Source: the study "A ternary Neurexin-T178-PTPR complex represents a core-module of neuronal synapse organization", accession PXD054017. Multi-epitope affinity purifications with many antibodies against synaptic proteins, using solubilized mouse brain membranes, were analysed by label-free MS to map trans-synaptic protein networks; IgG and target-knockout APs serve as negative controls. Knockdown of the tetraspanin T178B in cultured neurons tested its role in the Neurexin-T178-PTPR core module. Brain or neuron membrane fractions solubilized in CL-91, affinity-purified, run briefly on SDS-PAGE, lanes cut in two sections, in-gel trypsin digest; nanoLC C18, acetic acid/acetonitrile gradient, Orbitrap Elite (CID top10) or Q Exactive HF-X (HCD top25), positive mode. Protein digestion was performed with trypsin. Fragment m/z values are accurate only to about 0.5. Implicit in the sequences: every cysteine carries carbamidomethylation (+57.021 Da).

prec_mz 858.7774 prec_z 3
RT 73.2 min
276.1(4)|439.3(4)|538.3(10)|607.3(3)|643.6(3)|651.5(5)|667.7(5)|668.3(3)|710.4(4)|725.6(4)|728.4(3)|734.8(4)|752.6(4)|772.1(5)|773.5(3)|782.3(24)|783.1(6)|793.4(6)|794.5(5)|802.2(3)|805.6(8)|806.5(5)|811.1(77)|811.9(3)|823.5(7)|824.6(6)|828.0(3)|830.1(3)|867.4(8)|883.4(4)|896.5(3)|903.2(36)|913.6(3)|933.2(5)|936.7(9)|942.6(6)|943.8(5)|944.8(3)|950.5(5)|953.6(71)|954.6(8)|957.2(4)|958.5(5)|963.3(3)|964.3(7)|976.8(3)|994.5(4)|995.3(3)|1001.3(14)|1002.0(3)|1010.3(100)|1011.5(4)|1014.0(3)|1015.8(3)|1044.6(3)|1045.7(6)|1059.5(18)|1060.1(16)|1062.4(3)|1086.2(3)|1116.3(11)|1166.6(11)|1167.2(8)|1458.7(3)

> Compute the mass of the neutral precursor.
Mass (neutral) 2573.310 Da, computed as (m/z − 1.00728) × 3.

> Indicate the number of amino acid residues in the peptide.
It has 23 residues.

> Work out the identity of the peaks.
276.1 y2
607.3 y5
793.4 y6
725.6 y12 2+
782.3 y13 2+
811.1 y14 2+
867.4 y15 2+
903.2 y16 2+
953.6 y17 2+
1010.3 y18 2+
1059.5 y19 2+
1116.3 y20 2+
1166.6 y21 2+
439.3 b4-H2O
538.3 b5-H2O
651.5 b6-H2O
823.5 b8-H2O
936.7 b9-H2O
1001.3 y18-H2O 2+ or y18-NH3 2+

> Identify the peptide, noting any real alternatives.
ELTLVLTAIGNDTANRVWESDTR
How sure: secure, 99%
Not ruled out: nothing close

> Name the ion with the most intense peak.
The ion y18 2+ gives the peak at m/z 1010.3; it corresponds to the last 18 residues (LTAIGNDTANRVWESDTR), charge 2+.

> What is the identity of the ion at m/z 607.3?
m/z 607.3, ion y5, the last 5 residues (ESDTR), charge 1+.

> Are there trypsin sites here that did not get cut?
Yes: after R16 (1 in all).